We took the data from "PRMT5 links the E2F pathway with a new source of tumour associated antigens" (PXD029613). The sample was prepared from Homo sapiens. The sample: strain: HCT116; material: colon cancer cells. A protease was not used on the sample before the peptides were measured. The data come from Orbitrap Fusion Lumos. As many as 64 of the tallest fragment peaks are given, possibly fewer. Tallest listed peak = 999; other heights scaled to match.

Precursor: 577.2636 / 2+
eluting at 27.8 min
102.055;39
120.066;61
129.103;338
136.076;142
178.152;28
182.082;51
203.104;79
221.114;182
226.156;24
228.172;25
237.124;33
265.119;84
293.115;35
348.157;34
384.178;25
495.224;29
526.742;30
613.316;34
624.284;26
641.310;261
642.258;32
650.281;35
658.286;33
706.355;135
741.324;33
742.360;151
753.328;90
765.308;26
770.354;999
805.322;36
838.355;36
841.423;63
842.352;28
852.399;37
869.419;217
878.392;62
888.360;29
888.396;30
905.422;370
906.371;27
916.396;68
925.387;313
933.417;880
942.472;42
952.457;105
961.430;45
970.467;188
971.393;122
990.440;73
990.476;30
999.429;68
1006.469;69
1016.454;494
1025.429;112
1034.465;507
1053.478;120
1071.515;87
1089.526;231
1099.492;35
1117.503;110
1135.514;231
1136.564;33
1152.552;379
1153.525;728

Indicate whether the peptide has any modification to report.
Yes. Present: oxidation on M2.

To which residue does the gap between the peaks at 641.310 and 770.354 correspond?
Subtraction gives 129.044, which matches the residue mass of glutamate (E) (129.043).

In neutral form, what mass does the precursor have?
By the relation M = (m/z − 1.00728) × 2, M is 1152.513 Da.

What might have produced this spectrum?
KM(+15.99)LDHEYTT, 99%

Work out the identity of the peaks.
y1 at 120.066 | y2 at 221.114 | y3 at 384.178 | y5 at 650.281 | y6 at 765.308 | y7 at 878.392 | y8 at 1025.429 | b5 at 641.310 | b6 at 770.354 | b7 at 933.417 | b8 at 1034.465 | y1-H2O at 102.055 | y2-H2O at 203.104 | y8-CH4SO at 961.430 | b5-NH3 at 624.284 | b6-CH4SO at 706.355 | b6-NH3 at 753.328 | b7-CH4SO at 869.419 | b7-NH3 at 916.396 | b8-CH4SO at 970.467 | b8-H2O at 1016.454 | a5 at 613.316 | a6 at 742.360 | a7 at 905.422 | a8 at 1006.469 | precursor at 1153.525 | YT-CO internal at 237.124 | YT internal at 265.119 | EY internal at 293.115 | LDHE internal at 495.224 | imm(Y) at 136.076

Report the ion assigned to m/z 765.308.
That's y6 at m/z 765.308, in other words the last 6 residues (DHEYTT), charge 1+.